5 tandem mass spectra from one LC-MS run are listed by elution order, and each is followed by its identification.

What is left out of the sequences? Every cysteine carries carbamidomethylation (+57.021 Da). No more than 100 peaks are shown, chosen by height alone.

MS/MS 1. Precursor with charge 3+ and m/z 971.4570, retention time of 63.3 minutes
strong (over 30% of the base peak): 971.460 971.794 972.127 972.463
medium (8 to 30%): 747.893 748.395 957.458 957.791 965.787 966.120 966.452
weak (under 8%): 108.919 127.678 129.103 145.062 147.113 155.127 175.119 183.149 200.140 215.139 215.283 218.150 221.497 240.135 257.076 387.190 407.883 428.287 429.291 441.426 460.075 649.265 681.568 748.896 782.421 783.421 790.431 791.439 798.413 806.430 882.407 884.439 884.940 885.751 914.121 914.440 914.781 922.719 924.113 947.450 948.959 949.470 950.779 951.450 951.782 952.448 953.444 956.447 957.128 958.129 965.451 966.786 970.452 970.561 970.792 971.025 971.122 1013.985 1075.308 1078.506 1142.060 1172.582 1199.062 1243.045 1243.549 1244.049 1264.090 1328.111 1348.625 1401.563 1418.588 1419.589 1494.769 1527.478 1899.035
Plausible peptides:
* (+43.01)-TLEENKEEEGSEPPKAETQEGEPIAK - 0.90
Intensity explained: 79%
Precursor neutral mass: 2911.349 Da
Fragment ions:
m/z 147.11: y(1) +K
m/z 218.15: y(2) +A
m/z 428.29: y(4) +PI
m/z 1172.58: y(11)
m/z 1494.77: y(14) +PPK
m/z 747.89: y(14)++
m/z 884.44: y(17)++ +GSE
m/z 948.96: y(18)++ +E
m/z 1142.06: y(21)++ +KEE
m/z 1199.06: y(22)++ +N
m/z 1328.11: y(24)++ +EE
m/z 885.75: y(24)+++
m/z 145.06: b(1) +(+43.01)-T
m/z 387.19: b(3) +LE
m/z 1418.59: b(12)
m/z 1243.05: b(22)++
m/z 129.10: y(1)-H2O
m/z 200.14: y(2)-H2O
m/z 240.14: b(2)-H2O
m/z 1401.56: b(12)-NH3
m/z 965.45: parent-H2O+++
m/z 965.79: parent-NH3+++
m/z 971.46: parent+++
m/z 429.29: y(4) isotope
m/z 748.40: y(14)++ isotope
m/z 748.90: y(14)++ 2nd isotope
m/z 884.94: y(17)++ isotope
m/z 966.12: parent-NH3+++ isotope
m/z 966.45: parent-NH3+++ 2nd isotope
m/z 966.79: parent-NH3+++ 3rd isotope
m/z 971.79: parent+++ isotope
m/z 972.13: parent+++ 2nd isotope
m/z 972.46: parent+++ 3rd isotope
m/z 1419.59: b(12) isotope

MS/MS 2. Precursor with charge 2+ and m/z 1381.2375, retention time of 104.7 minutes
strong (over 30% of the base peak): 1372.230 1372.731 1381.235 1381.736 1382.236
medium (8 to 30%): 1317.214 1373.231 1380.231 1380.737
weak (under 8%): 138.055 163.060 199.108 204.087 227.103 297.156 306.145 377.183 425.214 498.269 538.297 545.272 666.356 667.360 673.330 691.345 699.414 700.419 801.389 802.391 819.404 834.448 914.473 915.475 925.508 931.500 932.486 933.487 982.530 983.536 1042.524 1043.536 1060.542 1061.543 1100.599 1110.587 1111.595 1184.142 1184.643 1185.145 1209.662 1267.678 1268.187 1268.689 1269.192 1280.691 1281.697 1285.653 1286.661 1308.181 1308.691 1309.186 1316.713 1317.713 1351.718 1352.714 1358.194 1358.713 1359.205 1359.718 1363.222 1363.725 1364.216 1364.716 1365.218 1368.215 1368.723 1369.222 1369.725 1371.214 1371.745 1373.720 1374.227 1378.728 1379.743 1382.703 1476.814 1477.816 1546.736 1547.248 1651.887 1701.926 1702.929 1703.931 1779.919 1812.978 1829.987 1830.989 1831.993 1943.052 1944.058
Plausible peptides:
* EPPAPAQQLQPQPVAVQGPEPARVEK - 0.99
Intensity explained: 91%
Precursor neutral mass: 2760.460 Da
Fragment ions:
m/z 699.41: y(6)
m/z 925.51: y(8) +PE
m/z 982.53: y(9) +G
m/z 1110.59: y(10) +Q
m/z 1209.66: y(11) +V
m/z 1280.69: y(12) +A
m/z 1476.81: y(14) +PV
m/z 1701.93: y(16) +PQ
m/z 1829.99: y(17) +Q
m/z 1943.05: y(18) +L
m/z 1184.14: y(22)++
m/z 1268.19: y(24)++ +PA
m/z 1316.71: y(25)++ +P
m/z 227.10: b(2) +EP
m/z 691.35: b(7)
m/z 819.40: b(8) +Q
m/z 932.49: b(9) +L
m/z 1060.54: b(10) +Q
m/z 1285.65: b(12) +PQ
m/z 1651.89: b(16)
m/z 1308.18: b(25)++
m/z 306.15: b(3)-H2O
m/z 377.18: b(4)-H2O
m/z 545.27: b(6)-H2O
m/z 673.33: b(7)-H2O
m/z 801.39: b(8)-H2O
m/z 914.47: b(9)-H2O
m/z 1042.52: b(10)-H2O
m/z 199.11: a(2)
m/z 1372.23: parent-H2O++
m/z 1381.24: parent++
m/z 297.16: internal PAQ
m/z 425.21: internal PAQQ
m/z 498.27: internal QQLQ
m/z 538.30: internal PAQQL
m/z 666.36: internal PAQQLQ
m/z 667.36: internal PAQQLQ isotope
m/z 700.42: y(6) isotope
m/z 802.39: b(8)-H2O isotope
m/z 915.48: b(9)-H2O isotope
m/z 933.49: b(9) isotope
m/z 983.54: y(9) isotope
m/z 1043.54: b(10)-H2O isotope
m/z 1061.54: b(10) isotope
m/z 1111.60: y(10) isotope
m/z 1184.64: y(22)++ isotope
m/z 1185.15: y(22)++ 2nd isotope
m/z 1268.69: y(24)++ isotope
m/z 1269.19: y(24)++ 2nd isotope
m/z 1281.70: y(12) isotope
m/z 1286.66: b(12) isotope
m/z 1308.69: b(25)++ isotope
m/z 1309.19: b(25)++ 2nd isotope
m/z 1317.21: y(25)++ isotope
m/z 1317.71: y(25)++ 2nd isotope
m/z 1372.73: parent-H2O++ isotope
m/z 1373.23: parent-H2O++ 2nd isotope
m/z 1381.74: parent++ isotope
m/z 1382.24: parent++ 2nd isotope
m/z 1477.82: y(14) isotope
m/z 1702.93: y(16) isotope
m/z 1703.93: y(16) 2nd isotope
m/z 1830.99: y(17) isotope
m/z 1831.99: y(17) 2nd isotope
m/z 1944.06: y(18) isotope

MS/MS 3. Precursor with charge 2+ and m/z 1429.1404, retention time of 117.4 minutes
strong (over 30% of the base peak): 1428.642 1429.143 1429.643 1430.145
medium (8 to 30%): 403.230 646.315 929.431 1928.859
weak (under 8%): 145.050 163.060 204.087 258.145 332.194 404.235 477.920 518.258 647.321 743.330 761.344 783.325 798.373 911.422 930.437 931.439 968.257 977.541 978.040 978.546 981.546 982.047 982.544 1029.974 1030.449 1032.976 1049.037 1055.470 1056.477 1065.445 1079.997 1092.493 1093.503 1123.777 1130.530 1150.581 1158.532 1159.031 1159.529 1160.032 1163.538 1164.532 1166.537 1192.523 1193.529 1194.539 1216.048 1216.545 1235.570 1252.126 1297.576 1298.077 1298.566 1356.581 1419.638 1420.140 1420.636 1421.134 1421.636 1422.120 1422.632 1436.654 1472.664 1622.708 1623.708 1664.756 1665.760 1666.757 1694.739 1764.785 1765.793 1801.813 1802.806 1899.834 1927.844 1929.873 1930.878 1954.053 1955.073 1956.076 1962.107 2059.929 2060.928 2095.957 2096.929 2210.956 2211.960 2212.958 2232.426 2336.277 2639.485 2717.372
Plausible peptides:
* VYYDGTVEQHPFGEAAYPADGADAGQK isolated at M+1 - 0.90
Intensity explained: 93%
Precursor neutral mass: 2856.266 Da (M+1 peak)
Fragment ions:
m/z 332.19: y(3) +GQK
m/z 403.23: y(4) +A
m/z 518.26: y(5) +D
m/z 646.32: y(7) +GA
m/z 761.34: y(8) +D
m/z 929.43: y(10) +PA
m/z 1092.49: y(11) +Y
m/z 1163.54: y(12) +A
m/z 1664.76: y(17)
m/z 1801.81: y(18) +H
m/z 1029.97: y(20)++ +EQ
m/z 1158.53: y(23)++ +GTV
m/z 1216.05: y(24)++ +D
m/z 1297.58: y(25)++ +Y
m/z 798.37: b(7)
m/z 1055.47: b(9) +EQ
m/z 1192.52: b(10) +H
m/z 1436.65: b(12) +PF
m/z 1622.71: b(14) +GE
m/z 1764.79: b(16) +AA
m/z 1927.84: b(17) +Y
m/z 2095.96: b(19) +PA
m/z 2210.96: b(20) +D
m/z 258.15: y(2)-NH3
m/z 743.33: y(8)-H2O
m/z 911.42: y(10)-H2O
m/z 1216.55: y(13)-H2O
m/z 1164.53: a(10)
m/z 1419.64: parent-H2O++
m/z 1428.64: parent++
m/z 404.24: y(4) isotope
m/z 647.32: y(7) isotope
m/z 930.44: y(10) isotope
m/z 931.44: y(10) 2nd isotope
m/z 1056.48: b(9) isotope
m/z 1093.50: y(11) isotope
m/z 1159.03: y(23)++ isotope
m/z 1159.53: y(23)++ 2nd isotope
m/z 1160.03: y(23)++ 3rd isotope
m/z 1193.53: b(10) isotope
m/z 1194.54: b(10) 2nd isotope
m/z 1298.08: y(25)++ isotope
m/z 1420.14: parent-H2O++ isotope
m/z 1420.64: parent-H2O++ 2nd isotope
m/z 1421.13: parent-H2O++ 3rd isotope
m/z 1429.14: parent++ isotope
m/z 1429.64: parent++ 2nd isotope
m/z 1430.15: parent++ 3rd isotope
m/z 1623.71: b(14) isotope
m/z 1665.76: y(17) isotope
m/z 1666.76: y(17) 2nd isotope
m/z 1765.79: b(16) isotope
m/z 1802.81: y(18) isotope
m/z 1928.86: b(17) isotope
m/z 1929.87: b(17) 2nd isotope
m/z 1930.88: b(17) 3rd isotope
m/z 2211.96: b(20) isotope
m/z 2212.96: b(20) 2nd isotope

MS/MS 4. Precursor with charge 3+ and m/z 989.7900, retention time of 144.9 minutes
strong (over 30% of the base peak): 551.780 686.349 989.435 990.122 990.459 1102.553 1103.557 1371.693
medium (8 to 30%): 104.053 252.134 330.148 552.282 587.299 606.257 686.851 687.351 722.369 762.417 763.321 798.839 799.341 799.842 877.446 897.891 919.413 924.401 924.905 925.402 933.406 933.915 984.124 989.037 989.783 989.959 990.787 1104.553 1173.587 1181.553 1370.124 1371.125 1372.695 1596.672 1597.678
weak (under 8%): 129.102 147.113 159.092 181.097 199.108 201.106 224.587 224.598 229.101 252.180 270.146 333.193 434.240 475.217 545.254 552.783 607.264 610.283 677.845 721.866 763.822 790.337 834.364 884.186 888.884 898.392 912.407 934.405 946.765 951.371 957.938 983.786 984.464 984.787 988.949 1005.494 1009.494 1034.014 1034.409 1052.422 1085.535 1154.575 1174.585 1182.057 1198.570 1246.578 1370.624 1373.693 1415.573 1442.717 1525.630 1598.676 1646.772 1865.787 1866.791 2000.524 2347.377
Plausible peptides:
* MPTFESEETKDTEAPTAPQN(+0.98)SQLTWK - 0.95
Intensity explained: 84%
Precursor neutral mass: 2966.348 Da
Fragment ions:
m/z 147.11: y(1) +K
m/z 333.19: y(2) +W
m/z 434.24: y(3) +T
m/z 762.42: y(6) +SQL
m/z 877.45: y(7) +N(+0.98)
m/z 1005.49: y(8) +Q
m/z 1102.55: y(9) +P
m/z 551.78: y(9)++
m/z 1173.59: y(10) +A
m/z 587.30: y(10)++
m/z 1371.69: y(12) +PT
m/z 686.35: y(12)++
m/z 1442.72: y(13) +A
m/z 721.87: y(13)++
m/z 1181.55: y(21)++
m/z 1370.12: y(24)++ +TFE
m/z 229.10: b(2) +MP
m/z 330.15: b(3) +T
m/z 606.26: b(5) +FE
m/z 951.37: b(8) +SEE
m/z 1052.42: b(9) +T
m/z 1525.63: b(13)
m/z 763.32: b(13)++
m/z 1596.67: b(14) +A
m/z 798.84: b(14)++
m/z 897.89: b(16)++ +PT
m/z 1865.79: b(17) +A
m/z 933.41: b(17)++
m/z 129.10: y(1)-H2O
m/z 1085.54: y(9)-NH3
m/z 1034.41: b(9)-H2O
m/z 790.34: b(14)-NH3++
m/z 888.88: b(16)-H2O++
m/z 924.40: b(17)-H2O++
m/z 201.11: a(2)
m/z 983.79: parent-H2O+++
m/z 984.12: parent-NH3+++
m/z 989.78: parent+++
m/z 181.10: internal PT-H2O
m/z 199.11: internal PT
m/z 252.13: internal APT-H2O
m/z 270.15: internal APT
m/z 475.22: internal PTFE
m/z 610.28: internal PTAPQN(+0.98)
m/z 104.05: M immonium
m/z 159.09: W immonium
m/z 552.28: y(9)++ isotope
m/z 552.78: y(9)++ 2nd isotope
m/z 607.26: b(5) isotope
m/z 686.85: y(12)++ isotope
m/z 687.35: y(12)++ 2nd isotope
m/z 763.82: b(13)++ isotope
m/z 799.34: b(14)++ isotope
m/z 799.84: b(14)++ 2nd isotope
m/z 898.39: b(16)++ isotope
m/z 924.91: b(17)-H2O++ isotope
m/z 925.40: b(17)-H2O++ 2nd isotope
m/z 933.92: b(17)++ isotope
m/z 984.46: parent-NH3+++ isotope
m/z 990.12: parent+++ isotope
m/z 990.46: parent+++ 2nd isotope
m/z 990.79: parent+++ 3rd isotope
m/z 1103.56: y(9) isotope
m/z 1104.55: y(9) 2nd isotope
m/z 1174.59: y(10) isotope
m/z 1182.06: y(21)++ isotope
m/z 1370.62: y(24)++ isotope
m/z 1371.13: y(24)++ 2nd isotope
m/z 1372.70: y(12) isotope
m/z 1373.69: y(12) 2nd isotope
m/z 1597.68: b(14) isotope
m/z 1598.68: b(14) 2nd isotope
m/z 1866.79: b(17) isotope

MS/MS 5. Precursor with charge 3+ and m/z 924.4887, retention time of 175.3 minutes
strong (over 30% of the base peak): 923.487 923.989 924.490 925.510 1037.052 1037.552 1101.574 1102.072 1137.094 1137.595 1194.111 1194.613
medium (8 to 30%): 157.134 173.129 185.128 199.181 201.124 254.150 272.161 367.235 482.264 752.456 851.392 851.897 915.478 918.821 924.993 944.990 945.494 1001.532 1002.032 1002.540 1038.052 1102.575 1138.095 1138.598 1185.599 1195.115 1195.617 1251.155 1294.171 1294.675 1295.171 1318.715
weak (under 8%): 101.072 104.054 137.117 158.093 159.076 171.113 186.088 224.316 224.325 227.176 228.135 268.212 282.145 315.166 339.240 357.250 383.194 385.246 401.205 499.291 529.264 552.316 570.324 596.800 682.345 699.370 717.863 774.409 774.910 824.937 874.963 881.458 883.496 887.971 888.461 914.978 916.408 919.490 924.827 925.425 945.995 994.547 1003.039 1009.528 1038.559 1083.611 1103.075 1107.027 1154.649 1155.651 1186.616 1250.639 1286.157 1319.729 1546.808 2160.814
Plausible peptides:
* LASLNAEALNNLLLEREDTSSLAGTR - 0.90
Intensity explained: 69%
Precursor neutral mass: 2770.444 Da
Fragment ions:
m/z 596.80: y(11)++
m/z 717.86: y(13)++ +LE
m/z 774.41: y(14)++ +L
m/z 887.97: y(16)++ +NL
m/z 944.99: y(17)++ +N
m/z 1001.53: y(18)++ +L
m/z 1037.05: y(19)++ +A
m/z 1101.57: y(20)++ +E
m/z 1137.09: y(21)++ +A
m/z 1194.11: y(22)++ +N
m/z 1294.17: y(24)++ +SL
m/z 185.13: b(2) +LA
m/z 272.16: b(3) +S
m/z 385.25: b(4) +L
m/z 499.29: b(5) +N
m/z 570.32: b(6) +A
m/z 699.37: b(7) +E
m/z 883.50: b(9) +AL
m/z 158.09: y(1)-NH3
m/z 1185.60: y(22)-NH3++
m/z 254.15: b(3)-H2O
m/z 367.24: b(4)-H2O
m/z 482.26: b(5)-NH3
m/z 552.32: b(6)-H2O
m/z 682.35: b(7)-NH3
m/z 157.13: a(2)
m/z 357.25: a(4)
m/z 918.82: parent-NH3+++
m/z 924.49: parent+++
m/z 159.08: internal AS
m/z 173.13: internal SL-CO
m/z 186.09: internal NA
m/z 199.18: internal LL-CO
m/z 201.12: internal SL
m/z 227.18: internal LL
m/z 228.14: internal LN
m/z 315.17: internal SLN
m/z 774.91: y(14)++ isotope
m/z 924.83: parent+++ isotope
m/z 945.49: y(17)++ isotope
m/z 946.00: y(17)++ 2nd isotope
m/z 1002.03: y(18)++ isotope
m/z 1002.54: y(18)++ 2nd isotope
m/z 1003.04: y(18)++ 3rd isotope
m/z 1037.55: y(19)++ isotope
m/z 1038.05: y(19)++ 2nd isotope
m/z 1038.56: y(19)++ 3rd isotope
m/z 1102.07: y(20)++ isotope
m/z 1102.58: y(20)++ 2nd isotope
m/z 1103.08: y(20)++ 3rd isotope
m/z 1137.60: y(21)++ isotope
m/z 1138.10: y(21)++ 2nd isotope
m/z 1138.60: y(21)++ 3rd isotope
m/z 1194.61: y(22)++ isotope
m/z 1195.12: y(22)++ 2nd isotope
m/z 1195.62: y(22)++ 3rd isotope
m/z 1294.68: y(24)++ isotope
m/z 1295.17: y(24)++ 2nd isotope

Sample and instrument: Origin (species): Homo sapiens. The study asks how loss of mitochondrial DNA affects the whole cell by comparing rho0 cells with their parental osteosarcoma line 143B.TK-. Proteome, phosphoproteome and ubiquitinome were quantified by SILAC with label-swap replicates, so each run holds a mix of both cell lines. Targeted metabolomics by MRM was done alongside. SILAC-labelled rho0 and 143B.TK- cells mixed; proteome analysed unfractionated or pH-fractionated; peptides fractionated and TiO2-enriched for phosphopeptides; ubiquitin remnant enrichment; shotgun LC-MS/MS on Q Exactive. Recorded for this sample: material: cells; strain: 143B.TK- and its rho0 derivative (mixed); method: SILAC labelling, Q Exactive; silac mix: rho0 cells versus parental 143B.TK- cells. Digestion of the proteins employed trypsin. Peptides were fragmented with HCD.